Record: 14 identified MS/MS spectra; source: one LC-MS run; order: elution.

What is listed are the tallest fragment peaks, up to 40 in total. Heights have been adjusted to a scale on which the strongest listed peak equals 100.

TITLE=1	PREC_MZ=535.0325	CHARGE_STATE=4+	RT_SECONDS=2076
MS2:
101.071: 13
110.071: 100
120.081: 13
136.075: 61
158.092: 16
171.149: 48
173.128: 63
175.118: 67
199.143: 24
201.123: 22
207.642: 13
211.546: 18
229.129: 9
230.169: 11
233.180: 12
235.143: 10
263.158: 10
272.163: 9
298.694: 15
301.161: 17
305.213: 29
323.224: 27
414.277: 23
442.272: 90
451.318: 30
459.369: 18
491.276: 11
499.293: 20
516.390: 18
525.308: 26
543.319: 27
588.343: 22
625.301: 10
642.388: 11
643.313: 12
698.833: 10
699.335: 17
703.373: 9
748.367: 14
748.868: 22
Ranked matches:
  (tmtpro)-HTVVVYC(cam)DRDTQLAR [99%]
Mass error: -2.9 ppm
Matched intensity: 75%
From protein: Dephospho-CoA kinase domain-containing protein (DCAKD, Q8WVC6)
Peak labels:
| m/z | ion |
|---|---|
| 101.071 | immonium Q |
| 110.071 | immonium H |
| 136.075 | immonium Y |
| 158.092 | y1-NH3 |
| 171.149 | int(VV-CO) |
| 173.128 | int(TV-CO) |
| 175.118 | y1 |
| 199.143 | int(VV) |
| 201.123 | int(TV) |
| 229.129 | y2-NH3 |
| 263.158 | b2-H2O^2+ |
| 272.163 | b2^2+ |
| 305.213 | tag ion |
| 414.277 | a1 |
| 442.272 | b1 |
| 525.308 | b2-H2O |
| 543.319 | b2 |
| 588.343 | y5 |
| 642.388 | b3 |
| 698.833 | y11^2+ |
| 699.335 | y11^2+ iso1 |
| 703.373 | y6 |
| 748.367 | y12^2+ |
| 748.868 | y12^2+ iso1 |

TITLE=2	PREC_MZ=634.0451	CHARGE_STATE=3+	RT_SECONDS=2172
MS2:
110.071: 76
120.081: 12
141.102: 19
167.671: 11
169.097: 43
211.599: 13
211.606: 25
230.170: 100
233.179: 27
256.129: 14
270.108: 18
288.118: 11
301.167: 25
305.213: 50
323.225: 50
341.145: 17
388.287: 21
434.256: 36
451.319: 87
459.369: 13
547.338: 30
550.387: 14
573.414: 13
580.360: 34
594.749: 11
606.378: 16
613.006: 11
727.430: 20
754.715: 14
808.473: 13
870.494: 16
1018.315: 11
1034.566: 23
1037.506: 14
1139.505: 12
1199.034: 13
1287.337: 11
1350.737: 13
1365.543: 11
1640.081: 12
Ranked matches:
  (tmtpro)-EK(tmtpro)PEEEVK(tmtpro) [99%]
Mass error: -0.0 ppm
Matched intensity: 24%
From protein: Spliceosome-associated protein CWC27 homolog (CWC27, Q6UX04)
Peak labels:
| m/z | ion |
|---|---|
| 305.213 | tag ion |
| 434.256 | b1 |
| 451.319 | y1 |
| 550.387 | y2 |
| 808.473 | y4 |
| 1034.566 | y6 |
| 1350.737 | b6 |

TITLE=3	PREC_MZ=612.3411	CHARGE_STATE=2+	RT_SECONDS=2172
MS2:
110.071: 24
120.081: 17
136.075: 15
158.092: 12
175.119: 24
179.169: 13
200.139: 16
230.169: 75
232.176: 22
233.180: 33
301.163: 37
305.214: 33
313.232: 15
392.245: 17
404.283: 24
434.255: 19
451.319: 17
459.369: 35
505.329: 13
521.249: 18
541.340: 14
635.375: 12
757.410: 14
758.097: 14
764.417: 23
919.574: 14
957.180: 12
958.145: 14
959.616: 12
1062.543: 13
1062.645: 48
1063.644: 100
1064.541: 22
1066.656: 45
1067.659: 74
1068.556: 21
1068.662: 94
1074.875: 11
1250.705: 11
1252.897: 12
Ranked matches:
  (tmtpro)-VVAEQMSR [90%]
Mass error: +1.0 ppm
Matched intensity: 10%
From protein: Microtubule-actin cross-linking factor 1, isoforms 1/2/3/4/5 (MACF1, Q9UPN3)
Peak labels:
| m/z | ion |
|---|---|
| 158.092 | y1-NH3 |
| 175.119 | y1 |
| 305.214 | tag ion |
| 404.283 | b1 |
| 521.249 | y4 |

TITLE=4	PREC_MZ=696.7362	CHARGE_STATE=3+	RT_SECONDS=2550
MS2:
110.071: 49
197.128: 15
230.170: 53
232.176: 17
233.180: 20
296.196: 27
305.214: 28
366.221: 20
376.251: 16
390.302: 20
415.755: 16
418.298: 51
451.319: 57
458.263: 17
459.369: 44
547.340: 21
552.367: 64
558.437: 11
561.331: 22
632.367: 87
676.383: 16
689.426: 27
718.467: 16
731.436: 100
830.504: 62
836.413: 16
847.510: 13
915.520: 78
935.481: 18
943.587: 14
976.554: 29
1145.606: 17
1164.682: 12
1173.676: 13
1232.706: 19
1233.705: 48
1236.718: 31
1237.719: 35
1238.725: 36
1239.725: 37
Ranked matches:
  (tmtpro)-AGGAAVVITEPEHTK(tmtpro) [99%]
Mass error: -0.2 ppm
Matched intensity: 50%
From protein: Protein RCC2 (RCC2, Q9P258)
Peak labels:
| m/z | ion |
|---|---|
| 110.071 | immonium H |
| 305.214 | tag ion |
| 376.251 | b1 |
| 451.319 | y1 |
| 458.263 | y5^2+ |
| 552.367 | y2 |
| 561.331 | b4 |
| 632.367 | b5 |
| 689.426 | y3 |
| 731.436 | b6 |
| 830.504 | b7 |
| 915.520 | y5 |
| 943.587 | b8 |
| 1145.606 | y7 |
| 1173.676 | b10 |

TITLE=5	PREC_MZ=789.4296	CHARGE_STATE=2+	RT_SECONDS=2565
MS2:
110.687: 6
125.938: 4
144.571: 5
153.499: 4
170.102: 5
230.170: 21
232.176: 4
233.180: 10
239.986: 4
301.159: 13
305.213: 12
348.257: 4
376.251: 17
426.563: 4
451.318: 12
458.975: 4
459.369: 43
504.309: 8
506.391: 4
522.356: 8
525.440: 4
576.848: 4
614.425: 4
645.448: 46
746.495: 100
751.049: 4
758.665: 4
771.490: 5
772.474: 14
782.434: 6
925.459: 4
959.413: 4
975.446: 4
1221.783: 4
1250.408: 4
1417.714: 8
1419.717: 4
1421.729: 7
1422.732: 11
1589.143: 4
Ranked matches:
  (tmtpro)-AQYEEMAK(tmtpro) [90%]
Mass error: +1.9 ppm
Matched intensity: 16%
From protein: Keratin, type II cytoskeletal 7 (KRT7, P08729)
Peak labels:
| m/z | ion |
|---|---|
| 305.213 | tag ion |
| 348.257 | a1 |
| 376.251 | b1 |
| 451.318 | y1 |
| 504.309 | b2 |
| 522.356 | y2 |
| 782.434 | y4 |
| 925.459 | b5 |

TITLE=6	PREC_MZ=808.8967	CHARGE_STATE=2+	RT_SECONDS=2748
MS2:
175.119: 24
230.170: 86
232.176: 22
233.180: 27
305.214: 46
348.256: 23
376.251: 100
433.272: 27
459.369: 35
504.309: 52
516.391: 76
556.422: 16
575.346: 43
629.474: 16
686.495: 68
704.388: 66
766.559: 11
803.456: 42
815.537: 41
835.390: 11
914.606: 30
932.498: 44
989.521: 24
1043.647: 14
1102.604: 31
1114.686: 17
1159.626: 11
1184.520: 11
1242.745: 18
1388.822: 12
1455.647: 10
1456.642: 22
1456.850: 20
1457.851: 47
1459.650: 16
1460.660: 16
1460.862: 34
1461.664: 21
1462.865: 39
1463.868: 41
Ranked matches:
  (tmtpro)-QGYENLC(cam)C(cam)LR [90%]
Mass error: +1.1 ppm
Matched intensity: 9%
From protein: Protein BUD31 homolog (BUD31, P41223)
Peak labels:
| m/z | ion |
|---|---|
| 175.119 | y1 |
| 305.214 | tag ion |
| 433.272 | b1 |
| 835.390 | y6 |
| 1184.520 | y9 |

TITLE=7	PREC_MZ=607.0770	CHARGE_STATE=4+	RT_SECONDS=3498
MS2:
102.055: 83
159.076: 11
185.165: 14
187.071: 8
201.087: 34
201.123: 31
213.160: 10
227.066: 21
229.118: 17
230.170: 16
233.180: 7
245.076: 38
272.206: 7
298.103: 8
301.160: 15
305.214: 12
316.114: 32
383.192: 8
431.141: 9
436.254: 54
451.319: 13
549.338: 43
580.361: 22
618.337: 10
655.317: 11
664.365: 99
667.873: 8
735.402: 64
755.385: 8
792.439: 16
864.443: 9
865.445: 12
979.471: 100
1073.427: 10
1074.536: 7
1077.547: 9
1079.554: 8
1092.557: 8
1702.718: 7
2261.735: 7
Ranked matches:
  (tmtpro)-MLDAEDIVNTARPDEK(tmtpro) [99%]
Mass error: -1.1 ppm
Matched intensity: 84%
From protein: Alpha-actinin-4 (ACTN4, O43707)
Peak labels:
| m/z | ion |
|---|---|
| 102.055 | immonium E |
| 159.076 | int(DA-CO) |
| 185.165 | int(IV-CO) |
| 187.071 | int(DA) |
| 201.087 | int(AE) |
| 201.123 | int(LD-CO) |
| 213.160 | int(IV) |
| 227.066 | int(ED-H2O) |
| 229.118 | int(LD) |
| 245.076 | int(ED) |
| 298.103 | int(DAE-H2O) |
| 305.214 | tag ion |
| 316.114 | int(DAE) |
| 431.141 | int(DAED) |
| 436.254 | b1 |
| 451.319 | y1 |
| 549.338 | b2 |
| 580.361 | y2 |
| 664.365 | b3 |
| 735.402 | b4 |
| 792.439 | y4 |
| 864.443 | b5 |
| 979.471 | b6 |
| 1074.536 | b7-H2O |
| 1092.557 | b7 |

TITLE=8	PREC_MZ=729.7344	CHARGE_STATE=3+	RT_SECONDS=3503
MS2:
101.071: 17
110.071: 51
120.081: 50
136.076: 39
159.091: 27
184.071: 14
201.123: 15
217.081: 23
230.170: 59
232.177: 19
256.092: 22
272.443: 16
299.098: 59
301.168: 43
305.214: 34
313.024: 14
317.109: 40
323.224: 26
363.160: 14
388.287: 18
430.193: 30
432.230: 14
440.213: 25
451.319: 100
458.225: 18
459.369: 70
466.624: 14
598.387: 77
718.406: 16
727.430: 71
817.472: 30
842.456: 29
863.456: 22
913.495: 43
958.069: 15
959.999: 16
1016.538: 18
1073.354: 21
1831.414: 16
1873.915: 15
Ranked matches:
  (tmtpro)-TGREDIANLADEFK(tmtpro) [90%]
Mass error: -0.7 ppm
Matched intensity: 35%
From protein: Aconitate hydratase, mitochondrial (ACO2, Q99798)
Peak labels:
| m/z | ion |
|---|---|
| 120.081 | immonium F |
| 305.214 | tag ion |
| 432.230 | b5^2+ |
| 451.319 | y1 |
| 598.387 | y2 |
| 727.430 | y3 |
| 842.456 | y4 |
| 863.456 | b5 |
| 913.495 | y5 |

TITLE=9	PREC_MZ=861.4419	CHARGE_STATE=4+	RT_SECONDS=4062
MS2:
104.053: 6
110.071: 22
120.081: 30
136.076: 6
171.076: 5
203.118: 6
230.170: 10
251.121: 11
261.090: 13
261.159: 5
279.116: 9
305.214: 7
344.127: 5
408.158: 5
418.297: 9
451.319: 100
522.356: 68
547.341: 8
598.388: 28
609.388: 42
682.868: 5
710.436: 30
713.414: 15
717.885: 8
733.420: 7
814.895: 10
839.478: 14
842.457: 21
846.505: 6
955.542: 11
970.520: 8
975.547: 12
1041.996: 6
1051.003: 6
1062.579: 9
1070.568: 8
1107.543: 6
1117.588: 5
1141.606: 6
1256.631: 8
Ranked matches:
  (tmtpro)-RAVEFQEAQAYADDNSLLFMETSAK(tmtpro) [90%]
Mass error: +0.4 ppm
Matched intensity: 62%
From protein: Ras-related protein Rab-5C (RAB5C, P51148)
Peak labels:
| m/z | ion |
|---|---|
| 104.053 | immonium M |
| 120.081 | immonium F |
| 136.076 | immonium Y |
| 251.121 | int(FM-CO) |
| 261.090 | int(ME) |
| 261.159 | int(LF) |
| 279.116 | int(FM) |
| 305.214 | tag ion |
| 408.158 | int(FME) |
| 451.319 | y1 |
| 522.356 | y2 |
| 609.388 | y3 |
| 710.436 | y4 |
| 717.885 | b10^2+ |
| 839.478 | y5 |
| 970.520 | y6 |
| 1041.996 | b16-NH3^2+ |
| 1117.588 | y7 |
Apparently also in the isolation window: (tmtpro)-IEWLESHQDADIEDFK(tmtpro) (3+), giving b2 547.341, y2 598.388, y3 713.414, b3 733.420, y4 842.457, b4 846.505, y5 955.542, b5 975.547, b6 1062.579, y6 1070.568, y7 1141.606, y8 1256.631

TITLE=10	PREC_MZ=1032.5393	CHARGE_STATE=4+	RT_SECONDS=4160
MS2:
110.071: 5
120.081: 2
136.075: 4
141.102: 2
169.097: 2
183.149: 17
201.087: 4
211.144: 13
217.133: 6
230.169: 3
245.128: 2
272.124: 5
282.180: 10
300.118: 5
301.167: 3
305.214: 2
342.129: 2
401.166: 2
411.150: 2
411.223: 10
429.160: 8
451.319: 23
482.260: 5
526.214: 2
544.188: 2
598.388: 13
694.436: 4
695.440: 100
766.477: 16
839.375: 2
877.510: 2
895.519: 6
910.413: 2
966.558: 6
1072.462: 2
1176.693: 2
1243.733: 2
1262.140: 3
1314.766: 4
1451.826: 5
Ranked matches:
  (tmtpro)-RIEVEQALAHPYLEQYYDPSDEPIAEAPFK(tmtpro) [90%]
Mass error: +2.3 ppm
Matched intensity: 93%
From protein: Mitogen-activated protein kinase 1 (MAPK1, P28482)
Peak labels:
| m/z | ion |
|---|---|
| 110.071 | immonium H |
| 120.081 | immonium F |
| 136.075 | immonium Y |
| 141.102 | int(AP-CO) |
| 169.097 | int(AP) |
| 183.149 | int(PI-CO) |
| 201.087 | int(AE) |
| 211.144 | int(PI) |
| 217.133 | int(PF-CO) |
| 245.128 | int(PF) |
| 272.124 | int(AEA) |
| 282.180 | int(PIA) |
| 300.118 | int(DPS) |
| 305.214 | tag ion |
| 342.129 | int(DEP) |
| 411.223 | int(EPIA) |
| 429.160 | int(PSDE) |
| 451.319 | y1 |
| 482.260 | int(PIAEA) |
| 526.214 | int(PSDEP) |
| 598.388 | y2 |
| 695.440 | y3 |
| 766.477 | y4 |
| 877.510 | y5-H2O |
| 895.519 | y5 |
| 966.558 | y6 |
| 1176.693 | y8 |
| 1243.733 | b8 |
| 1262.140 | b18^2+ |
| 1314.766 | b9 |
| 1451.826 | b10 |

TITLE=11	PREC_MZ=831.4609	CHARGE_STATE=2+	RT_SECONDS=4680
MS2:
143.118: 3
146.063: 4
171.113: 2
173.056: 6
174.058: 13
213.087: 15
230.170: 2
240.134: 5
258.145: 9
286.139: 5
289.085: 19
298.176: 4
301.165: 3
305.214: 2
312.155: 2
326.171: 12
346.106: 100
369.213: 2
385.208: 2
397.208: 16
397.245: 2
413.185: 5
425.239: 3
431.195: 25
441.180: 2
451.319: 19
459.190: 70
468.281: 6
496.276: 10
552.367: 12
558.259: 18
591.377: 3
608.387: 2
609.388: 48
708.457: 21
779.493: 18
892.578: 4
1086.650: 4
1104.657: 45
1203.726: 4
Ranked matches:
  (ac)-MDGIVPDIAVGTK(tmtpro) [99%]
Mass error: +2.5 ppm
Matched intensity: 95%
From protein: Polypyrimidine tract-binding protein 1 (PTBP1, P26599)
Peak labels:
| m/z | ion |
|---|---|
| 143.118 | int(GI-CO) |
| 146.063 | a1 |
| 171.113 | int(GI) |
| 173.056 | int(DG) |
| 174.058 | b1 |
| 213.087 | int(PD) |
| 240.134 | int(VGT-H2O) |
| 258.145 | int(VGT) |
| 286.139 | int(DGI) |
| 289.085 | b2 |
| 305.214 | tag ion |
| 312.155 | int(VPD) |
| 326.171 | int(PDI) |
| 346.106 | b3 |
| 385.208 | int(DGIV) |
| 397.208 | int(PDIA) |
| 425.239 | int(IVPD) |
| 431.195 | a4 |
| 441.180 | b4-H2O |
| 451.319 | y1 |
| 459.190 | b4 |
| 496.276 | int(PDIAV) |
| 552.367 | y2 |
| 558.259 | b5 |
| 591.377 | y3-H2O |
| 609.388 | y3 |
| 708.457 | y4 |
| 779.493 | y5 |
| 892.578 | y6 |
| 1086.650 | y8-H2O |
| 1104.657 | y8 |
| 1203.726 | y9 |

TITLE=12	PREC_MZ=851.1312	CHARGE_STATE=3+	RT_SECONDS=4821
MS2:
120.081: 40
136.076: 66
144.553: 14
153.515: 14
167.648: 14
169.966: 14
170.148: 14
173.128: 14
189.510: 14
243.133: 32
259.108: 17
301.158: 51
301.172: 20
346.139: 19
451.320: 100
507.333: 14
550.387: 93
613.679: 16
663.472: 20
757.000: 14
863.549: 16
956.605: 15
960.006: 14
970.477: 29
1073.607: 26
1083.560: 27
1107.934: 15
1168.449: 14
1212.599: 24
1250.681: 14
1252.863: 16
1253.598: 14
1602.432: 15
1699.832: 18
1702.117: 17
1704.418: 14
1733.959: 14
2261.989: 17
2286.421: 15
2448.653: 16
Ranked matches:
  (tmtpro)-TSDQAYIEFESIEAIVK(tmtpro) [90%]
Mass error: +0.1 ppm
Matched intensity: 47%
From protein: Phosphatidylinositol 3,4,5-trisphosphate 5-phosphatase 2 (INPPL1, O15357)
Peak labels:
| m/z | ion |
|---|---|
| 120.081 | immonium F |
| 136.076 | immonium Y |
| 243.133 | int(IE) |
| 451.320 | y1 |
| 550.387 | y2 |
| 663.472 | y3 |
| 863.549 | y5 |
| 970.477 | b6 |
| 1083.560 | b7 |
| 1212.599 | b8 |

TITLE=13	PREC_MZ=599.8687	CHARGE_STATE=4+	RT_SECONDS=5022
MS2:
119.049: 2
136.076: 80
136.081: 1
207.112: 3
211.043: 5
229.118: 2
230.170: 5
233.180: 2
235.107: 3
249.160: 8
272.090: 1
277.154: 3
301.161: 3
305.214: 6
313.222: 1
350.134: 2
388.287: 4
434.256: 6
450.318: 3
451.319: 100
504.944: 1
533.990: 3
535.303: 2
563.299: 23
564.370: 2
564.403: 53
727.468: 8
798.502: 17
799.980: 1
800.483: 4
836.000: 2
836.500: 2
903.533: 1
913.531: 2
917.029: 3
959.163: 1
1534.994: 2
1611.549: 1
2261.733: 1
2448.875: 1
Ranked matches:
  (tmtpro)-EEVRRILGLLDAYLK(tmtpro) [99%]
Mass error: +0.4 ppm
Matched intensity: 86%
From protein: Elongation factor 1-gamma (EEF1G, P26641)
Peak labels:
| m/z | ion |
|---|---|
| 136.076 | immonium Y |
| 207.112 | int(AY-CO) |
| 229.118 | int(EV) |
| 235.107 | int(AY) |
| 249.160 | int(YL-CO) |
| 277.154 | int(YL) |
| 305.214 | tag ion |
| 350.134 | int(DAY) |
| 434.256 | b1 |
| 451.319 | y1 |
| 535.303 | a2 |
| 563.299 | b2 |
| 564.403 | y2 |
| 727.468 | y3 |
| 798.502 | y4 |
| 799.980 | b11^2+ |
| 913.531 | y5 |
| 917.029 | b13^2+ |

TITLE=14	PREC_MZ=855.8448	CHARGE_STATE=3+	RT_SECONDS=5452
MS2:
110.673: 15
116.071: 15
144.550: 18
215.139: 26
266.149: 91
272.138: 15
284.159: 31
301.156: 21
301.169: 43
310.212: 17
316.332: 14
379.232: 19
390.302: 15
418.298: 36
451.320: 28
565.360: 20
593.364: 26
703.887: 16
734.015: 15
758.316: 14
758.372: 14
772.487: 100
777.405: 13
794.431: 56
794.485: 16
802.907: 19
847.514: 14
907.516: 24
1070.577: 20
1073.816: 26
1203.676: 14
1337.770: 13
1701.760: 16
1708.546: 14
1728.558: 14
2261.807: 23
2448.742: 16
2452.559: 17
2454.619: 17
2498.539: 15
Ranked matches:
  (tmtpro)-LPSGLPVSLLTLYLDNNK(tmtpro) [90%]
Mass error: +2.0 ppm
Matched intensity: 47%
From protein: Lumican (LUM, P51884)
Peak labels:
| m/z | ion |
|---|---|
| 266.149 | int(PVS-H2O) |
| 284.159 | int(PVS) |
| 310.212 | int(LPV) |
| 390.302 | a1 |
| 418.298 | b1 |
| 451.320 | y1 |
| 565.360 | y2 |
| 772.487 | b5 |
| 777.405 | y4-NH3 |
| 794.431 | y4 |
| 907.516 | y5 |
| 1070.577 | y6 |

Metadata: Organism of origin: Homo sapiens. Conditions of this sample: run type: fraction series; extract: whole proteome (no phospho-enrichment); tmt channels: vehicle (DMSO) or ALK inhibitor (AL1), monoculture or coculture with fibroblasts, 4 replicates each; fraction: 11. Proteins were digested with trypsin. Measured on Q Exactive (HCD).